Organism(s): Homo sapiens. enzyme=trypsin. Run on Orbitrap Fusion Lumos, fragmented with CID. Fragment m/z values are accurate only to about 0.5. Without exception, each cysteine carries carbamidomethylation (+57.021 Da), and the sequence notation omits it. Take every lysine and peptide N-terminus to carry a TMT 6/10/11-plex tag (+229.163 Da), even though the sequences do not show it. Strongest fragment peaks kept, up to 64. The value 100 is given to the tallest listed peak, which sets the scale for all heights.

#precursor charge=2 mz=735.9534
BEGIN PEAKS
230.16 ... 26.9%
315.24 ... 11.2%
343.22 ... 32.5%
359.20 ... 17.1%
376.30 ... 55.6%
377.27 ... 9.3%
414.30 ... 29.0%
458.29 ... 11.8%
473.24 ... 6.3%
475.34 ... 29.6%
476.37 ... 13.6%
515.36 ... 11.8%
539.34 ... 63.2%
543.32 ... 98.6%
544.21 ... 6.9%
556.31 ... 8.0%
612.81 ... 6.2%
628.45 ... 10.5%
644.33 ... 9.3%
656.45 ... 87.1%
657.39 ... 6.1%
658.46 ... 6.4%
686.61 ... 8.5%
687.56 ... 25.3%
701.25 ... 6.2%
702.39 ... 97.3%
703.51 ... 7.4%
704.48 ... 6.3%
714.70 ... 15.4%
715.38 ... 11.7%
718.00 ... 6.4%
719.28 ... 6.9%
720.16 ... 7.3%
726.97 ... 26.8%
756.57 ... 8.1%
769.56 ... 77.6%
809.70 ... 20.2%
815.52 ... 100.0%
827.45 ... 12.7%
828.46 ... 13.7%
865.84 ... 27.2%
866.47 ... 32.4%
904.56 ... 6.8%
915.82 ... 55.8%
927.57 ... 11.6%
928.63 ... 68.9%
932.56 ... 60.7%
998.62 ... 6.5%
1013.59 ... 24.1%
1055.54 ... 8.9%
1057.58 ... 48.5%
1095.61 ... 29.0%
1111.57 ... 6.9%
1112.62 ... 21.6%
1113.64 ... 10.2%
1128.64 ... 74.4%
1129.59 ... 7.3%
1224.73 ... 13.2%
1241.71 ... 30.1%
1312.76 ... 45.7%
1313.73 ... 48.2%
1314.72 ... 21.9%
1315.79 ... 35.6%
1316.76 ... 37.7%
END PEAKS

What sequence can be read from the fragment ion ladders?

The precursor m/z of 735.9534 at charge 2+ translates to a neutral mass of 1469.892 Da.

Series: y; read from: C-terminus; start: water plus a proton (19.018):
y1 376.30: +357.28 = K(+229.16)
y2 539.34: +163.04 = Y
y3 702.39: +163.05 = Y
y4 815.52: +113.13 = L/I
y5 928.63: +113.11 = L/I
y6 1057.58: +128.95 = E
y7 1128.64: +71.06 = A
Final y -> MH+: 342.26 = L/I with the terminal +229.16

From a start of one proton (1.007), the b ions read from the N-terminal end:
b1 343.22: +342.21 = L/I with the terminal +229.16
b2 414.30: +71.08 = A
b3 543.32: +129.02 = E
b4 656.45: +113.13 = L/I
b5 769.56: +113.11 = L/I
b6 932.56: +163.00 = Y
b7 1095.61: +163.05 = Y
What remains between the final b ion and the whole peptide (MH+, less water)? 357.28 = K(+229.16)

LAEILYYK matches; calculated mass 1469.890 Da. Caveat: nothing in these steps tells L from I.

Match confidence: high
Ion assignments:
376.30 → y1 +K
539.34 → y2 +Y
702.39 → y3 +Y
815.52 → y4 +L
928.63 → y5 +I
1057.58 → y6 +E
1128.64 → y7 +A
343.22 → b1 +L
414.30 → b2 +A
543.32 → b3 +E
656.45 → b4 +I
769.56 → b5 +L
932.56 → b6 +Y
1095.61 → b7 +Y
359.20 → y1-NH3
1111.57 → y7-NH3
315.24 → a1
515.36 → a3
628.45 → a4
904.56 → a6
726.97 → precursor-H2O 2+
377.27 → y1 M+1
544.21 → b3 M+1
657.39 → b4 M+1
703.51 → y3 M+1
1129.59 → y7 M+1